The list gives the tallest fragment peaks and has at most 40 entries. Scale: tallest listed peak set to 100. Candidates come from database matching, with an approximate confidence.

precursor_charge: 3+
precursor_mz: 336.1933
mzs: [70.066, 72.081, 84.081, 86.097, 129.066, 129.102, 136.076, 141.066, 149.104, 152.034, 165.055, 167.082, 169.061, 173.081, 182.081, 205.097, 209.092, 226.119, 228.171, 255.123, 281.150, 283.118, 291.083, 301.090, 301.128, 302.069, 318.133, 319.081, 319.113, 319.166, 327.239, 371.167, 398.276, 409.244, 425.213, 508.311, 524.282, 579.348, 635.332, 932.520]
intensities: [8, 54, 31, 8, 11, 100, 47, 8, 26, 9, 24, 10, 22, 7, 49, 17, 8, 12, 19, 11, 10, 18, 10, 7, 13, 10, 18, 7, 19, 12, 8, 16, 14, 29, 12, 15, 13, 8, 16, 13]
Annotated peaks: imm V 72.081 | imm K-NH3 84.081 | imm Y 136.076 | b2-NH3 169.061 | y1 182.081 | y2 281.150 | internal VKV 327.239 | internal AVKV 398.276 | y3 409.244 | y4 508.311 | y5 579.348 | y8-NH3 932.520
Proposed sequence: GQNKAVKVY
Reliability: firm
Modifications: none; Molecular formula: C45H75N13O13; Source protein: Chromodomain-helicase-DNA-binding protein 9 (CHD9, Q3L8U1); Location: 1296-1304; Taxon: Homo sapiens; Order taken from the database: G1-K4

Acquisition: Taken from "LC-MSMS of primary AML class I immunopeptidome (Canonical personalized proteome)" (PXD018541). The sample originates from Homo sapiens. Conditions of this sample: material: leukemic blasts; clinical group: acute myeloid leukemia; extract: MHC class I peptides. The experiment did not involve protease digestion of the sample. Measured on Q Exactive HF.